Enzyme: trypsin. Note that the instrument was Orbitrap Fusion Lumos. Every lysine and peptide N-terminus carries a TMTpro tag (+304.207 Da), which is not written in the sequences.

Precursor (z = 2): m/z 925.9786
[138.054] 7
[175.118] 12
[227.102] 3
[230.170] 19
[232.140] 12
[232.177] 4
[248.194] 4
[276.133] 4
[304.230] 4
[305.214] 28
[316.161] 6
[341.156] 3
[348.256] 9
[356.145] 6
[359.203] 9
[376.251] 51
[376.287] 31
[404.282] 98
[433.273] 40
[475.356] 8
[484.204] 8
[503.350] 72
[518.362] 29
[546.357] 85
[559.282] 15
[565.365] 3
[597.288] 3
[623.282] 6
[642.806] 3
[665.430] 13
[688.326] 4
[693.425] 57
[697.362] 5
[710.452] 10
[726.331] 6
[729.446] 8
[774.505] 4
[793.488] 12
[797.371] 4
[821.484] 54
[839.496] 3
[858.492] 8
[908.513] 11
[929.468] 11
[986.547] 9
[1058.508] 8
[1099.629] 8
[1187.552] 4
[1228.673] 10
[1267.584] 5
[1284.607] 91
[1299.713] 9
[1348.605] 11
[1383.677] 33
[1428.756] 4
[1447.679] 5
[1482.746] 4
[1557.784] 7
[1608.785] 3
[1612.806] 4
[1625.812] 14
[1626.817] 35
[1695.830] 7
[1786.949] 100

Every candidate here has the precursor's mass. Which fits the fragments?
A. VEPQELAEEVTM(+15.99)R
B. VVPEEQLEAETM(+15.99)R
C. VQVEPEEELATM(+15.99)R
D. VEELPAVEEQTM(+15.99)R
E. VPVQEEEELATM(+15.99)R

Choice B, VVPEEQLEAETM(+15.99)R.

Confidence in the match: almost certain
Assigned peaks:
- y1, 175.118
- cleaved tag, 305.214
- PEE internal, 356.145
- y3-CH4SO, 359.203
- a1, 376.287
- b1, 404.282
- a2, 475.356
- PEEQ internal, 484.204
- b2, 503.350
- y5-CH4SO, 559.282
- PEEQL internal, 597.288
- y5, 623.282
- y6-CH4SO, 688.326
- PEEQLE internal, 726.331
- b4, 729.446
- b5, 858.492
- y8-CH4SO, 929.468
- b6, 986.547
- y9-CH4SO, 1058.508
- b7, 1099.629
- y10-CH4SO, 1187.552
- b8, 1228.673
- y11-CH4SO, 1284.607
- b9, 1299.713
- y11, 1348.605
- y12-CH4SO, 1383.677
- b10, 1428.756
- y12, 1447.679